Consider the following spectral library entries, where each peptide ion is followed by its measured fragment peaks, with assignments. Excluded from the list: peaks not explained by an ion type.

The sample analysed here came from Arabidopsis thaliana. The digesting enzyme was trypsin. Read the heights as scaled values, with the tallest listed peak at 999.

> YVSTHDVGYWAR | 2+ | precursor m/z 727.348
158.091 11 y1-NH3+
159.092 22 immonium W
175.118 135 y1+
187.107 13 int(VS)
235.144 561 a2+
239.114 68 int(TH)
246.157 36 y2+
253.094 69 int(HD)
263.139 239 b2+
332.159 43 b3-H2O+
352.157 19 b6++
354.138 19 int(THD)
415.207 28 y3-NH3+
432.236 43 y3+
441.173 124 int(STHD)
502.240 676 y8++
543.759 31 y9-H2O++
552.765 241 y9++
578.268 65 y4-NH3+
587.278 84 y10-H2O++
596.279 805 y10++
645.820 162 y11++
652.319 398 y5+
703.301 158 b6+
718.348 74 precursor-H2O++
718.839 94 precursor-NH3++
751.388 559 y6+
802.380 30 b7+
866.414 891 y7+
1003.469 579 y8+
1104.523 220 y9+
1191.553 999 y10+
Confidence: 99%

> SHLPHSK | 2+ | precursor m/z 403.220
147.114 60 y1+
197.104 146 a2+
216.135 57 y2-H2O+
223.157 46 int(HL-CO)
225.099 999 b2+
234.146 209 y2+
235.120 287 int(PH)
251.151 61 int(HL)
286.652 67 b5++
320.174 50 b3-H2O+
322.154 53 int(PHS)
338.184 332 b3+
348.204 65 int(HLP)
350.701 70 y6-H2O++
353.195 112 y3-H2O+
359.705 240 y6++
371.206 235 y3+
394.216 112 precursor-H2O++
435.238 40 b4+
450.248 129 y4-H2O+
468.259 434 y4+
544.305 24 a5+
563.335 114 y5-H2O+
572.298 50 b5+
581.344 328 y5+
659.326 20 b6+
Confidence: 99%

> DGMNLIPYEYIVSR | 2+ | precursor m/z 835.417
175.119 13 y1+
200.139 18 int(NL-CO)
228.134 30 int(NL)
246.090 12 int(MN)
303.111 12 int(GMN)
304.096 26 b3+
341.217 14 int(NLI)
401.111 11 b4-NH3+
418.138 47 b4+
503.227 25 a5+
513.763 14 y8++
514.195 50 b5-NH3+
531.222 137 b5+
553.226 14 int(PYEY)
627.282 22 b6-NH3+
637.365 20 y5+
644.302 25 b6+
766.413 10 y6+
929.467 15 y7+
1026.523 999 y8+
1139.606 148 y9+
1252.691 38 y10+
1366.730 21 y11+
Confidence: 99%

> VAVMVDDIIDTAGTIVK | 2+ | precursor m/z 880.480
143.117 93 a2+
147.112 104 y1+
171.112 309 b2+
203.120 147 int(VM-CO)
231.115 139 int(VM)
246.179 50 y2+
270.182 496 b3+
302.151 99 int(AVM)
373.223 104 a4+
401.219 337 b4+
461.168 74 int(MVDD)
500.288 59 b5+
517.333 131 y5+
689.420 152 y7+
730.333 64 b7+
804.444 365 y8+
917.526 522 y9+
1030.610 153 y10+
1145.643 237 y11+
1260.662 999 y12+
1359.728 596 y13+
1490.778 406 y14+
Confidence: 99%